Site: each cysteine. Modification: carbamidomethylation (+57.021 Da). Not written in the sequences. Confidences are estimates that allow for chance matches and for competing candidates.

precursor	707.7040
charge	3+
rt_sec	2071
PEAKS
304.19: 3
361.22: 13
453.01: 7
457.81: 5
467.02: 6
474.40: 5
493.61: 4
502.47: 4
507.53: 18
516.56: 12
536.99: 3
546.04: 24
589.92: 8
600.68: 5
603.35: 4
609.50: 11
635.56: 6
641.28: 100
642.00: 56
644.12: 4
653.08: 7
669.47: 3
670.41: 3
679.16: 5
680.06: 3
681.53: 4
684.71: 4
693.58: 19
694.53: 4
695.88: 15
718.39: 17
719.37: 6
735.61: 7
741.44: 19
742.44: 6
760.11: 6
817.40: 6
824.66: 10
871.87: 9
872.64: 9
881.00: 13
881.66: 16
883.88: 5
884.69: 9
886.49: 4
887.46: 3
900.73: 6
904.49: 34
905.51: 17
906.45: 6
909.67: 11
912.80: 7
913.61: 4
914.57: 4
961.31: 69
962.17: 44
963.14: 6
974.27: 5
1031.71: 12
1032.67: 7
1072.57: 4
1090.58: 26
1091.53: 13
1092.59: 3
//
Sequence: KGGTFLLNTVWSVDELGER - 0.99
PTMs: none
Chemical formula: C95H149N25O30
Precursor error: -0.0 ppm
Bonds covered: 8 of 18
Protein's organism: Eubacterium limosum
Measured neutral mass: 2120.090 Da
Peak labels:
304.19: y2
361.22: y3
474.40: y4
603.35: y5
718.39: y6
817.40: y7
904.49: y8
1090.58: y9
546.04: y9^2
1031.71: b10
516.56: b10^2
609.50: b11^2
653.08: b12^2
824.66: b15^2
909.67: b17^2
886.49: y8-H2O
1072.57: y9-H2O
914.57: b9-H2O
507.53: b10-H2O^2
693.58: b13-H2O^2
719.37: y6 isotope
905.51: y8 isotope
1032.67: b10 isotope
1091.53: y9 isotope

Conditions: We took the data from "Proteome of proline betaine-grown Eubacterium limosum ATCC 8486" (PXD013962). Sample source (organism): Eubacterium limosum. Recorded for this sample: strain: ATCC 8486; material: cells; medium: defined medium with 50 mM proline betaine; treatment: growth substrate proline betaine. The proteins were cleaved with trypsin. Note that the instrument was Orbitrap Fusion. Low-resolution MS/MS; allow 0.5 m/z on fragment masses.